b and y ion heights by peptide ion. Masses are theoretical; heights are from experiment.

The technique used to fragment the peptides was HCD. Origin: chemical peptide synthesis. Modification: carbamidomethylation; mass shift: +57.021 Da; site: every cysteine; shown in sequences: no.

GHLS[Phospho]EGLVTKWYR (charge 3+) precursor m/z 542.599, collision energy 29
175.119;110 "y1"
195.088;979 "b2"
308.172;200 "b3"
326.682;110 "y4^2"
338.182;160 "y2"
377.206;270 "y5^2"
426.740;220 "y6^2"
483.282;50 "y7^2"
487.721;30 "b9^2"
511.793;200 "y8^2"
524.262;829 "y3"
576.314;80 "y9^2"
604.213;30 "b5"
652.357;450 "y4"
659.813;100 "y10^2"
661.234;260 "b6"
716.355;80 "y11^2"
753.404;999 "y5"
774.318;390 "b7"
852.473;240 "y6"
873.387;100 "b8"
974.434;30 "b9"

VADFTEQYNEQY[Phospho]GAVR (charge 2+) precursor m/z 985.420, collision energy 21
175.119;290 "y1"
274.187;170 "y2"
286.140;190 "b3"
345.224;30 "y3"
402.246;390 "y4"
433.208;120 "b4"
534.256;210 "b5"
645.276;430 "y5"
663.298;260 "b6"
718.796;30 "y11^2"
769.320;210 "y12^2"
773.334;350 "y6"
791.357;430 "b7"
842.854;390 "y13^2"
900.367;430 "y14^2"
902.377;220 "y7"
935.886;160 "y15^2"
954.420;500 "b8"
1016.420;999 "y8"
1068.463;150 "b9"
1179.483;959 "y9"
1197.506;180 "b10"
1307.542;320 "y10"
1325.564;120 "b11"
1436.584;300 "y11"
1537.632;200 "y12"
1568.594;130 "b12"
1696.653;30 "b14"
1795.721;90 "b15"

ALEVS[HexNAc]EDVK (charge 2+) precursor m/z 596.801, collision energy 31
147.113;70 "y1"
185.128;999 "b2"
246.181;420 "y2"
314.171;709 "b3"
361.208;390 "y3"
413.239;390 "b4"
490.251;240 "y4"
780.362;140 "y5"
879.431;240 "y6"
1008.473;380 "y7"

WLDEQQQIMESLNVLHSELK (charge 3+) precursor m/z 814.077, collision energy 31
147.113;440 "y1"
260.197;380 "y2"
300.171;519 "b2"
389.239;120 "y3"
413.245;50 "y7^2"
415.198;250 "b3"
470.267;120 "y8^2"
476.271;609 "y4"
526.809;70 "y9^2"
544.240;180 "b4"
570.325;120 "y10^2"
613.330;999 "y5"
634.846;80 "y11^2"
672.299;210 "b5"
700.366;300 "y12^2"
726.414;959 "y6"
756.908;150 "y13^2"
800.357;180 "b6"
820.937;200 "y14^2"
825.483;370 "y7"
884.967;170 "y15^2"
928.416;300 "b7"
939.526;919 "y8"
948.996;140 "y16^2"
1013.517;170 "y17^2"
1041.500;210 "b8"
1052.610;340 "y9"
1071.031;649 "y18^2"
1127.573;280 "y19^2"
1139.642;769 "y10"
1268.684;629 "y11"
1399.725;969 "y12"
1512.809;420 "y13"
1640.868;120 "y14"

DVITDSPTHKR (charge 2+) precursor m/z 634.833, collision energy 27
175.119;120 "y1"
215.103;460 "b2"
303.214;50 "y2"
328.187;230 "b3"
363.206;110 "y6^2"
420.720;40 "y7^2"
429.234;120 "b4"
440.273;50 "y3"
471.244;460 "y8^2"
527.786;809 "y9^2"
541.320;30 "y4"
544.261;50 "b5"
577.320;160 "y10^2"
631.293;40 "b6"
638.373;340 "y5"
725.405;490 "y6"
840.432;430 "y7"
941.480;999 "y8"
966.453;20 "b9"
1054.564;300 "y9"
1094.548;100 "b10"

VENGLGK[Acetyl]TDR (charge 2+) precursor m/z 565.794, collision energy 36
175.119;410 "y1"
229.118;260 "b2"
290.146;70 "y2"
366.206;20 "y6^2"
391.194;160 "y3"
561.299;110 "y4"
618.321;999 "y5"
731.405;160 "y6"
788.426;390 "y7"
902.469;789 "y8"
1031.512;130 "y9"

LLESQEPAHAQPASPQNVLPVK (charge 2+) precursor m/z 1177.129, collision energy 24
147.113;40 "y1"
343.234;999 "y3"
456.318;270 "y4"
555.386;30 "y5"
571.309;60 "b5"
669.429;40 "y6"
700.351;220 "b6"
827.457;370 "y16^2"
868.441;60 "b8"
891.979;60 "y17^2"
894.541;250 "y8"
899.940;50 "b17^2"
949.474;180 "b18^2"
956.008;50 "y18^2"
981.573;120 "y9"
999.524;250 "y19^2"
1005.500;240 "b9"
1006.016;200 "b19^2"
1064.045;70 "y20^2"
1076.537;300 "b10"
1104.076;160 "b21^2"
1149.663;699 "y11"
1204.596;769 "b11"
1277.721;170 "y12"
1348.758;230 "y13"
1372.686;140 "b13"
1459.718;150 "b14"
1485.817;120 "y14"
1653.907;250 "y16"
1897.940;110 "b18"

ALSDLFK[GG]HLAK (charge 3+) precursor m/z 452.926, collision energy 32
147.113;290 "y1"
185.128;350 "b2"
218.150;360 "y2"
272.160;10 "b3"
331.234;190 "y3"
355.719;30 "y5^2"
387.187;10 "b4"
429.253;230 "y6^2"
468.293;430 "y4"
485.795;450 "y7^2"
500.271;20 "b5"
513.772;20 "b8^2"
543.309;200 "y8^2"
586.825;999 "y9^2"
643.367;100 "y10^2"
710.431;460 "y5"
857.499;440 "y6"
970.583;110 "y7"
1026.537;100 "b8"
1085.610;30 "y8"
1172.642;20 "y9"

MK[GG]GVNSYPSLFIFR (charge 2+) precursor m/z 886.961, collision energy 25
175.119;80 "y1"
322.187;110 "y2"
374.186;360 "b2"
431.207;90 "b3"
435.271;110 "y3"
530.276;340 "b4"
582.340;150 "y4"
644.318;130 "b5"
731.350;130 "b6"
821.441;200 "y13^2"
879.509;999 "y7"
894.414;569 "b7"
1042.572;260 "y8"
1129.604;250 "y9"
1191.583;80 "b10"
1243.647;659 "y10"
1342.715;100 "y11"
1399.737;889 "y12"

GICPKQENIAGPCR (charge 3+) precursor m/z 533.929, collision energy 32
171.113;70 "b2"
175.119;50 "y1"
216.605;80 "y3^2"
245.116;50 "y4^2"
280.634;30 "y5^2"
331.143;120 "b3"
335.150;30 "y2"
432.202;160 "y3"
464.221;40 "b8^2"
489.224;749 "y4"
520.763;30 "b9^2"
560.261;999 "y5"
586.796;70 "y10^2"
635.322;180 "y11^2"
673.345;110 "y6"
684.350;30 "b6"
715.337;170 "y12^2"
787.388;60 "y7"
813.392;70 "b7"
916.431;50 "y8"
927.435;310 "b8"
1040.519;10 "b9"
1044.489;90 "y9"
1172.584;10 "y10"

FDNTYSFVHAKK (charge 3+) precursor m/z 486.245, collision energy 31
147.113;330 "y1"
242.156;80 "y4^2"
263.103;609 "b2"
275.208;180 "y2"
291.690;30 "y5^2"
346.245;260 "y3"
365.224;60 "y6^2"
377.146;80 "b3"
408.740;190 "y7^2"
478.193;50 "b4"
483.304;529 "y4"
490.272;360 "y8^2"
540.795;370 "y9^2"
582.372;310 "y5"
597.817;390 "y10^2"
641.257;20 "b5"
655.330;539 "y11^2"
729.441;320 "y6"
816.473;999 "y7"
979.536;529 "y8"
1080.584;110 "y9"

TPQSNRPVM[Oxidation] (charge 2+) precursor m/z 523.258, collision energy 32
166.053;200 "y1"
199.108;130 "b2"
327.166;40 "b3"
362.174;90 "y3"
424.208;30 "y7^2"
440.735;220 "b8^2"
472.735;999 "y8^2"
518.276;40 "y4"
632.318;120 "y5"
684.342;50 "b6"
719.350;639 "y6"
847.409;470 "y7"
880.464;60 "b8"
944.462;50 "y8"

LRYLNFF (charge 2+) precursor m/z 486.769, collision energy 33
166.086;490 "y1"
270.192;100 "b2"
313.155;150 "y2"
330.695;40 "b5^2"
404.229;30 "b6^2"
433.256;120 "b3"
546.340;210 "b4"
660.383;999 "b5"
807.451;260 "b6"

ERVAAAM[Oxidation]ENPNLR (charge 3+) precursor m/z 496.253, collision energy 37
175.119;150 "y1"
250.153;100 "y4^2"
286.151;40 "b2"
288.203;60 "y2"
299.669;30 "b6^2"
385.219;80 "b3"
402.246;110 "y3"
456.257;70 "b4"
499.299;999 "y4"
527.294;310 "b5"
598.331;719 "b6"
613.342;210 "y5"
742.384;190 "y6"
745.366;90 "b7"
874.409;40 "b8"